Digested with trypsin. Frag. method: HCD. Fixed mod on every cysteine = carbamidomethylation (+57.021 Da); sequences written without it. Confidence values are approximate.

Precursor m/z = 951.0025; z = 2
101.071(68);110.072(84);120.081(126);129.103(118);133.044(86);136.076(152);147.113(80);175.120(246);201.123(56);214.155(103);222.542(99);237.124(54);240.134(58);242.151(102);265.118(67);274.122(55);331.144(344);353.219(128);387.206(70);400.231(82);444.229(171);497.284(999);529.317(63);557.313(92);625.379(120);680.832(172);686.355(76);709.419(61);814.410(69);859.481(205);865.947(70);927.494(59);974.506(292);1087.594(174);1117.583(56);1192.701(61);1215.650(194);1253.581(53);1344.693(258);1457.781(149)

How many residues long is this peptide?
It has 16 residues.

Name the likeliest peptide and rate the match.
GLCLLEQIDSFKPPQR (0.99)

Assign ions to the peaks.
y4 at 497.284; b3 at 331.144; y8 at 974.506; y11 at 1344.693; y1 at 175.120; y7 at 859.481; y10 at 1215.650; y9 at 1087.594; b4 at 444.229; y12 at 1457.781; imm(F) at 120.081; y5 at 625.379; int(QI-CO) at 214.155; int(QI) at 242.151; b5 at 557.313; imm(C(cam)) at 133.044; y3 at 400.231; b6 at 686.355; y14++ at 865.947; int(LCL) at 387.206; b7 at 814.410; imm(Q) at 101.071; a5 at 529.317; b8 at 927.494; int(LC) at 274.122

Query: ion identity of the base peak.
The ion y4 accounts for m/z 497.284: the last 4 residues (PPQR), charge 1+.

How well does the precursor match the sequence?
m/z (calc) = 951.0011; error = +1.5 ppm.

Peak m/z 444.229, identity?
Ion b4 is the peak at m/z 444.229: the first 4 residues (GLCL), charge 1+.

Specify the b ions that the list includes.
b3, b4, b5, b6, b7 and b8.